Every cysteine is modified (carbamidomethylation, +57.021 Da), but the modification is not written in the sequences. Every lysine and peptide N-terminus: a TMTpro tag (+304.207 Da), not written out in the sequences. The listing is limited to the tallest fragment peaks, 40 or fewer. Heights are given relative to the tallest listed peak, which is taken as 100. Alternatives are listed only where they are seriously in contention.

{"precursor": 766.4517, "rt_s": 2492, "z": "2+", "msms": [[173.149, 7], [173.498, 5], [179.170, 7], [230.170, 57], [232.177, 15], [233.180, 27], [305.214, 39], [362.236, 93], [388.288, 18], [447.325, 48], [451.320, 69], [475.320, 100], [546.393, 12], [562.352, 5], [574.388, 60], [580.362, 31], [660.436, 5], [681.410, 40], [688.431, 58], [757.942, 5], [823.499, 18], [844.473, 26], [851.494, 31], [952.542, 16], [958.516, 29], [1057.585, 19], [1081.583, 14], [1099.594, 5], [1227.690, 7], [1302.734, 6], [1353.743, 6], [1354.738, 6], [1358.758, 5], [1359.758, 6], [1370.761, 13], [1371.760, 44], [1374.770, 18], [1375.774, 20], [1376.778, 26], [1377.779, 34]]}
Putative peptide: GIVNYTEK, probability 99%
Monoisotopic mass: 1530.8903 Da
Cleavages seen: 7 of 7
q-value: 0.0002
Organism: Rattus norvegicus
Order not shown by the fragments: none
Interpreted peaks: y1+ at 451.320 | y2+ at 580.362 | y3+ at 681.410 | y4+ at 844.473 | y5+ at 958.516 | y6+ at 1057.585 | b1+ at 362.236 | b2+ at 475.320 | b3+ at 574.388 | b4+ at 688.431 | b5+ at 851.494 | b6+ at 952.542 | b7+ at 1081.583 | y2-H2O+ at 562.352 | a2+ at 447.325 | a3+ at 546.393 | a4+ at 660.436 | a5+ at 823.499 | precursor-NH3++ at 757.942 | intact tag at 305.214

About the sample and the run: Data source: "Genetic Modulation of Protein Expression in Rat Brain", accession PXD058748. Species of origin: Rattus norvegicus. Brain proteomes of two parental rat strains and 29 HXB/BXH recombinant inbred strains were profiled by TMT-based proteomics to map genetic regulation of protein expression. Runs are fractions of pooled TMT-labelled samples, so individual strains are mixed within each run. Digestion of the proteins employed trypsin. MS2 spectra: HCD, acquired on Orbitrap Fusion.